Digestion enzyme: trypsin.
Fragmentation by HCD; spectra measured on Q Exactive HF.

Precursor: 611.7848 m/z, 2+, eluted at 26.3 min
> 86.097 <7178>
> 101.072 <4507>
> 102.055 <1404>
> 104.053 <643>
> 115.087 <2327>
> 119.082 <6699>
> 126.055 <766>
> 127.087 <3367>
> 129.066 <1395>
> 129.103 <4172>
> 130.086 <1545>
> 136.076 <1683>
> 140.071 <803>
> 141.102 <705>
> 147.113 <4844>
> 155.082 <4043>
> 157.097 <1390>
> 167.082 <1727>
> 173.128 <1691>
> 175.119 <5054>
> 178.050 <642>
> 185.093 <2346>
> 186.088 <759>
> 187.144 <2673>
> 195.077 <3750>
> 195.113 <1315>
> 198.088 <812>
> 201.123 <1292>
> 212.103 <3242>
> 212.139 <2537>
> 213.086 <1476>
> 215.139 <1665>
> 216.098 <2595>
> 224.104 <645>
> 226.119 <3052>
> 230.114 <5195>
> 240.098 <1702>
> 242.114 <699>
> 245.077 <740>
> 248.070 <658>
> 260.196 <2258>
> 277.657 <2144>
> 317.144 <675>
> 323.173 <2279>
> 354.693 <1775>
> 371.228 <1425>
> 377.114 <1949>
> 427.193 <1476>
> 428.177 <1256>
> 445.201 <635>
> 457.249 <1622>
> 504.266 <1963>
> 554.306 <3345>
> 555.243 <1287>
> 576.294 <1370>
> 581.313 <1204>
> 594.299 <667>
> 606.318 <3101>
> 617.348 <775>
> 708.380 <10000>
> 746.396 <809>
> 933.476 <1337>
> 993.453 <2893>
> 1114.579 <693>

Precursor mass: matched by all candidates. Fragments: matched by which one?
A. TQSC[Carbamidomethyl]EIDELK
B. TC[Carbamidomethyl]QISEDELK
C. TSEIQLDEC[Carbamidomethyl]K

Choose A, TQSC[Carbamidomethyl]EIDELK. b and y ions that find a matching peak: 8 for A, 3 for B and 1 for C.

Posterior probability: 99%
What each peak is:
  86.097 L/I immonium
  101.072 Q immonium
  102.055 E immonium
  129.103 y1-H2O
  130.086 y1-NH3
  147.113 y1
  212.103 b2-H2O
  213.086 b2-NH3
  230.114 b2
  260.196 y2
  317.144 b3
  371.228 y3-H2O
  377.114 int(SC[Carbamidomethyl]E)
  445.201 y7-NH3^2
  504.266 y4
  617.348 y5
  746.396 y6
  993.453 y8